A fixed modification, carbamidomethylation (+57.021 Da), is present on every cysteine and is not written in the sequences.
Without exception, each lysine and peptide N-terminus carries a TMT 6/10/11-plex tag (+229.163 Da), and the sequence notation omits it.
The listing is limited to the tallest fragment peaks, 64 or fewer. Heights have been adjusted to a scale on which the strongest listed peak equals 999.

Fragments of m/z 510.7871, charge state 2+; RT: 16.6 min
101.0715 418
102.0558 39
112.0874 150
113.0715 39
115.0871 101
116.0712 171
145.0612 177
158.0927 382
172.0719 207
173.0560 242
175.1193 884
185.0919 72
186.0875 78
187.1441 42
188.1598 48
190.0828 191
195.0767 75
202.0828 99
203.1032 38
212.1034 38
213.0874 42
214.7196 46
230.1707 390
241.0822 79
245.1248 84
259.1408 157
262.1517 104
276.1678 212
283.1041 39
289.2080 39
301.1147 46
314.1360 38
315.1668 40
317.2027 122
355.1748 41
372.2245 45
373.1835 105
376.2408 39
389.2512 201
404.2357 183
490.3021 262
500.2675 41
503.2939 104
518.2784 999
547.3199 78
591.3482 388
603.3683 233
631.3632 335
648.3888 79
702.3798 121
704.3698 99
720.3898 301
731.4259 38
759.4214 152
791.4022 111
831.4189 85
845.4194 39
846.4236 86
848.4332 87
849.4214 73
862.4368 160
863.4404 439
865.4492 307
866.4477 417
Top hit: SSNLQSR
Est. probability: 99%
Molecular formula: C38[13C]4H74N13[15N]O15
Monoisotopic mass: 1019.5563 Da
Precursor mass error: +3.3 ppm
Explained intensity: 47%
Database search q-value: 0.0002
Precursor neutral mass: 1019.560 Da
Stretches of unproven order: none
Fragment annotation:
101.0715  immonium Q
112.0874  immonium R-NH3
158.0927  y1-NH3
175.1193  y1
230.1707  tag ion
245.1248  y2-NH3
262.1517  y2
289.2080  a1
315.1668  int. SNL
317.2027  b1
373.1835  y3-NH3
376.2408  a2
404.2357  b2
500.2675  b3-H2O
503.2939  y4
518.2784  b3
603.3683  a4
631.3632  b4
704.3698  y6
731.4259  a5
759.4214  b5

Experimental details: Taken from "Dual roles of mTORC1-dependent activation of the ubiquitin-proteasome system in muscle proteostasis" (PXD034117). The biological material was derived from Mus musculus. Recorded for this sample: material: skeletal muscle. enzyme=trypsin. These spectra were measured on Q Exactive HF.